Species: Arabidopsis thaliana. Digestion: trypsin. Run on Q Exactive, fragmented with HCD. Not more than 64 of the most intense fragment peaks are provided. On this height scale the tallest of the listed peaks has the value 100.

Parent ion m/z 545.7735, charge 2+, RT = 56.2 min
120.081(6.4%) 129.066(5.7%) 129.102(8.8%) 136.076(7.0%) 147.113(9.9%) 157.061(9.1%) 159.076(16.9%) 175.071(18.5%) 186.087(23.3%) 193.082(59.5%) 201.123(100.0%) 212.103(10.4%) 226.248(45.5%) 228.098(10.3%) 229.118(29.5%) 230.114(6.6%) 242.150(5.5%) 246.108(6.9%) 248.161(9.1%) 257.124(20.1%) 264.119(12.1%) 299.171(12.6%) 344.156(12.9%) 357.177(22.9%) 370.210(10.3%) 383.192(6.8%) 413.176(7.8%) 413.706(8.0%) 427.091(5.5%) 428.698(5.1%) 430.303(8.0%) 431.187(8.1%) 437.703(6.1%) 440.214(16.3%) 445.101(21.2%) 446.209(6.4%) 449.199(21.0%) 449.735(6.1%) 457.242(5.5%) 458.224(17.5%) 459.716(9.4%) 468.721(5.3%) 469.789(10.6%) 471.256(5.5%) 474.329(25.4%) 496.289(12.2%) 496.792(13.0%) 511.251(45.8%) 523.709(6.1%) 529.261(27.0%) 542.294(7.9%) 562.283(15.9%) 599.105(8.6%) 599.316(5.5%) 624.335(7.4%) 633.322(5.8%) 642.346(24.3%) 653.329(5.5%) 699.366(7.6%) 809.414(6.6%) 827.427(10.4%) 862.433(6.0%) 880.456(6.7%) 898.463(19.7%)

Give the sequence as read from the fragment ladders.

The precursor appears at m/z 545.7735 with charge 2+; its neutral mass is 1089.532 Da.

The y series goes from the C-terminus, and its starting value is water plus a proton (19.018):
y2 193.082: +174.064 = a mass that would fit S + S
y3 264.119: +71.037 = A
y5 449.199: +185.080 = a gap that could be A + N, or G + Q
y6 562.283: +113.084 = L/I
y7 633.322: +71.039 = A
y9 862.433: +229.111 = a gap that could be Q + T
Delta (MH+ - last y): 228.11 = a gap that could be D + L/I, or E + V, or M + P

Starting from a proton (1.007), the b series reads from the N-terminus:
b2 229.118: +228.111 = a gap that could be D + L/I, or E + V, or M + P
b3 357.177: +128.059 = Q
b4 458.224: +101.047 = T
b5 529.261: +71.037 = A
b6 642.346: +113.085 = L/I
b7 699.366: +57.020 = G
b8 827.427: +128.061 = Q
b9 898.463: +71.036 = A
Last b ion to MH+ minus water: 174.07 = a mass that would fit S + S

Result: [228.111]QTALGQA[174.064], incomplete where a mass is shown. L is written for L/I.

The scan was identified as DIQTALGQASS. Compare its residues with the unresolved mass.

The gap of 228.111 is DI, calculated 228.111.
The gap of 174.064 is SS, calculated 174.064.
Whole peptide: calculated 1089.530 Da, measured 1089.532.

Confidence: secure
Ion assignments:
mz,ion
193.082,y2
264.119,y3
449.199,y5
562.283,y6
633.322,y7
862.433,y9
229.118,b2
357.177,b3
458.224,b4
529.261,b5
642.346,b6
699.366,b7
827.427,b8
898.463,b9
175.071,y2-H2O
246.108,y3-H2O
431.187,y5-H2O
440.214,b4-H2O
511.251,b5-H2O
624.335,b6-H2O
809.414,b8-H2O
880.456,b9-H2O
201.123,a2
159.076,int AS
186.087,int GQ
212.103,int QT-H2O
230.114,int QT
242.150,int IQ
257.124,int GQA
299.171,int LGQ
344.156,int GQAS
370.210,int ALGQ